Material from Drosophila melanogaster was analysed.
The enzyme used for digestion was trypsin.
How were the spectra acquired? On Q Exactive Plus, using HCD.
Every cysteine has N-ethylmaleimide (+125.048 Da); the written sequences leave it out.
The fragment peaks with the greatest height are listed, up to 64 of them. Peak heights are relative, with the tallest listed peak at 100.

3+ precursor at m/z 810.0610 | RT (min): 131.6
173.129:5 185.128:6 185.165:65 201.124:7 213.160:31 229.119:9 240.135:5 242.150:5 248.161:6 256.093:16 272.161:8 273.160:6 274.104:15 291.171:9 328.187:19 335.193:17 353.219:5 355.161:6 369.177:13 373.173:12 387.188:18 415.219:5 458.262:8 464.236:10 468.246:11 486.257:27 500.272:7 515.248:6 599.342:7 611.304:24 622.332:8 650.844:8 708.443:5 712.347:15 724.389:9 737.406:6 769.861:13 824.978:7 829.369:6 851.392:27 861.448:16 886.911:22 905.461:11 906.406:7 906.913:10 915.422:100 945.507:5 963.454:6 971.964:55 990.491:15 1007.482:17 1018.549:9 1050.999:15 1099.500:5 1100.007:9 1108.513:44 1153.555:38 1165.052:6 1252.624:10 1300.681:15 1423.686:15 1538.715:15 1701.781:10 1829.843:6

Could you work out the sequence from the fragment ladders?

At charge 3+, a precursor m/z of 810.0610 gives a neutral mass of 2427.161 Da.

The y series is read from the C-terminus and starts from water plus a proton (19.018):
y2 248.161: +229.143 = a mass that would fit K + T
y3 335.193: +87.032 = S
y4 464.236: +129.043 = E
y5 611.304: +147.068 = F
y6 724.389: +113.085 = L/I
y7 861.448: +137.059 = H
y8 990.491: +129.043 = E
y9 1153.555: +163.064 = Y
y10 1252.624: +99.069 = V
y12 1423.686: +171.062 = a mass that would fit G + N
y13 1538.715: +115.029 = D
y14 1701.781: +163.066 = Y
y ion 1829.843: +128.062 = a mass that would fit Q, or A + G
From the last y ion to the intact peptide (MH+): 598.33 = an unresolved gap

Starting from a proton (1.007), the b series reads from the N-terminus:
b2 213.160: +212.153 = a mass that would fit L/I + V
b3 328.187: +115.027 = D
b4 415.219: +87.032 = S
b5 486.257: +71.038 = A
b6 599.342: +113.085 = L/I

Putting the steps together: [212.153]DSAL[128.062]YD[171.062]VYEHLFES[229.143]. This is not a full sequence. Read L as L or I.

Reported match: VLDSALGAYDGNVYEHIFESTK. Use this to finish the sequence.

- VL: calculated 212.152, observed 212.153
- GA: calculated 128.059, observed 128.062
- GN: calculated 171.064, observed 171.062
- TK: calculated 229.143, observed 229.143
Its calculated mass is 2427.159 Da, and the precursor gives 2427.161.

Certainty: confident, 99%
Peak annotations: internal AL = 185.128 | a2 = 185.165 | internal LD-CO = 201.124 | b2 = 213.160 | internal LD = 229.119 | internal ALG = 242.150 | y2 = 248.161 | internal DSA-H2O = 256.093 | internal SAL = 272.161 | internal DSA = 274.104 | b3 = 328.187 | y3 = 335.193 | internal LDSA = 387.188 | b4 = 415.219 | a5 = 458.262 | y4 = 464.236 | b5-H2O = 468.246 | b5 = 486.257 | b6 = 599.342 | y5 = 611.304 | y12 2+ = 712.347 | y6 = 724.389 | y13 2+ = 769.861 | y14 2+ = 851.392 | y7 = 861.448 | y15 2+ = 886.911 | y16-NH3 2+ = 906.913 | y16 2+ = 915.422 | y17-NH3 2+ = 963.454 | y17 2+ = 971.964 | y8 = 990.491 | y18 2+ = 1007.482 | y19 2+ = 1050.999 | y20-H2O 2+ = 1099.500 | y20-NH3 2+ = 1100.007 | y20 2+ = 1108.513 | y9 = 1153.555 | y21 2+ = 1165.052 | y10 = 1252.624 | y12 = 1423.686 | y13 = 1538.715 | y14 = 1701.781 | y16 = 1829.843